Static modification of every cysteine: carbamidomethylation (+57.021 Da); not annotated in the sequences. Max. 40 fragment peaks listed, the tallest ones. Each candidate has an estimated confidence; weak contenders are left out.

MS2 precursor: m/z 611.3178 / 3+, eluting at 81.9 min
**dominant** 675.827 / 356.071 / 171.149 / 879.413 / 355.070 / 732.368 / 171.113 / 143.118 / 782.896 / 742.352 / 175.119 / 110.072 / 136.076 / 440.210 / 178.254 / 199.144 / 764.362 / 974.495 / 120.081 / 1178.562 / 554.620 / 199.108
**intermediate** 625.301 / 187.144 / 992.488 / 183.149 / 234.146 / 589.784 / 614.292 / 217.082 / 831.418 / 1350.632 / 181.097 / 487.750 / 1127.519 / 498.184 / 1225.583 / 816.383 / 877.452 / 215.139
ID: GLPTITADALHQEFYR (confidence 99%)
Modifications: none; Formula: C83H126N22O25; Matched intensity: 62%; Bonds covered: 11 of 15; Taxon: Moorella thermoacetica; Observed mass: 1830.932 Da; Order taken from the database: G1-L2, D8-A9, E13-Y15
Marked peaks:
175.119	y1
614.292	y4
742.352	y5
879.413	y6
440.210	y6²⁺
992.488	y7
1178.562	y9
589.784	y9²⁺
625.301	y10²⁺
675.827	y11²⁺
732.368	y12²⁺
782.896	y13²⁺
831.418	y14²⁺
171.113	b2
974.495	y7-H2O
487.750	y7-H2O²⁺
143.118	a2
181.097	int(PT-H2O)
187.144	int(TI-CO)
199.108	int(PT)
215.139	int(TI)
110.072	immonium H
120.081	immonium F
136.076	immonium Y

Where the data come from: The sample was prepared from Moorella thermoacetica ATCC 39073. Sample details: strain: ATCC 39073. Protease for the digest: trypsin. For these measurements the instrument was Orbitrap Fusion Lumos and fragmentation was done by HCD.